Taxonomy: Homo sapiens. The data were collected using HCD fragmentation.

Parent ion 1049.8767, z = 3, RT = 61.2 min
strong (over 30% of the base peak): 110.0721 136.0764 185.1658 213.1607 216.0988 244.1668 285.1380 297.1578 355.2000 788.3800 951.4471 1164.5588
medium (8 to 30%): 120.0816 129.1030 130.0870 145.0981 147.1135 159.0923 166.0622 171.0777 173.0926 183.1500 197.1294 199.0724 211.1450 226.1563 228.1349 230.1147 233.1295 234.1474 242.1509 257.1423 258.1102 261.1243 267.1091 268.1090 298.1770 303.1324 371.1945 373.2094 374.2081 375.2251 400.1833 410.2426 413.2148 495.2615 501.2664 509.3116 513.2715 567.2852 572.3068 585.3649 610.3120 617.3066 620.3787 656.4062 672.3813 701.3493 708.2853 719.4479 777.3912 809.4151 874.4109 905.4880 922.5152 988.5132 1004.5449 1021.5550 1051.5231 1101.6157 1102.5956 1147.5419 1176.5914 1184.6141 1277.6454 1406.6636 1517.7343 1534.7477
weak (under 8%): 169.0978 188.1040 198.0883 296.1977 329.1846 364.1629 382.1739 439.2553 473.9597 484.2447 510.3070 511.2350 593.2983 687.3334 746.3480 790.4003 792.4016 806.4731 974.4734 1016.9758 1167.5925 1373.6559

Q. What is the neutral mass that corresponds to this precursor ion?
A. With 1.00728 as the proton mass, (m/z − 1.00728) × 3 = 3146.608 Da.

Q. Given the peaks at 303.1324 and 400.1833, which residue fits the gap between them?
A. Observed 97.0509, residue mass 97.0528, matched to proline (P).

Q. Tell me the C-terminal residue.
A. Lysine [K].

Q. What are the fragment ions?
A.
ion	m/z
y1	147.1135
y2	244.1668
y3	373.2094
y4	501.2664
y5	572.3068
y6	701.3493
y7	788.3800
y8	951.4471
y10	1164.5588
y11	1277.6454
y13	1534.7477
b2	216.0988
b3	303.1324
b4	400.1833
b5	513.2715
b6	610.3120
b8	809.4151
b9	922.5152
y1-H2O	129.1030
y1-NH3	130.0870
y2-H2O	226.1563
y3-H2O	355.2000
y4-NH3	484.2447
y10-NH3	1147.5419
y13-NH3	1517.7343
b2-H2O	198.0883
b2-NH3	199.0724
b4-H2O	382.1739
b5-H2O	495.2615
b6-NH3	593.2983
b8-NH3	792.4016
b9-NH3	905.4880
b10-NH3	1004.5449
b11-NH3	1167.5925
a2	188.1040
int(PA)	169.0978
int(PL-CO)	183.1500
int(LV-CO)	185.1658
int(PL)	211.1450
int(LV)	213.1607
int(NI)	228.1349
int(QE-CO)	230.1147
int(QL)	242.1509
int(QE)	258.1102
int(PAQ)	297.1578
int(SPL)	298.1770
int(TNI)	329.1846
int(IQE)	371.1945
int(LPAQ)	410.2426
int(PAQLV)	509.3116
int(PLPAQL)	620.3787
Imm-Y	136.0764

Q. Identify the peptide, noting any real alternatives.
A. NTSPLPAQLVYTTNIQELNVYSEAQEPK (prob. 99%)